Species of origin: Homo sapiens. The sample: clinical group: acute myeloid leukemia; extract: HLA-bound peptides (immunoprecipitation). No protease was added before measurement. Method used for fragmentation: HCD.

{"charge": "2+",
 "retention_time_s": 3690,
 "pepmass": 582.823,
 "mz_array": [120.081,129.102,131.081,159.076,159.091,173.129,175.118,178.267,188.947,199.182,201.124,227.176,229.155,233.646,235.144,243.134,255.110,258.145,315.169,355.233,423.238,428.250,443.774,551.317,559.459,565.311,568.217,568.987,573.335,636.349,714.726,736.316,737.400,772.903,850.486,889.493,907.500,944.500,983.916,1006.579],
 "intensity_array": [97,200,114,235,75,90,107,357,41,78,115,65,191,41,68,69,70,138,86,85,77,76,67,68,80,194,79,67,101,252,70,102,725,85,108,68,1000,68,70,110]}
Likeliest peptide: SAVGLTAYVQR (firm)
Modifications: none | Monoisotopic mass: 1163.6299 Da | Explained intensity: 55% | Taxon: Homo sapiens
Interpreted peaks:
131.081  a2
159.076  b2
175.118  y1
258.145  b3
315.169  b4
428.250  b5
565.311  y4
636.349  y5
737.400  y6
850.486  y7
889.493  y8-H2O
907.500  y8
1006.579  y9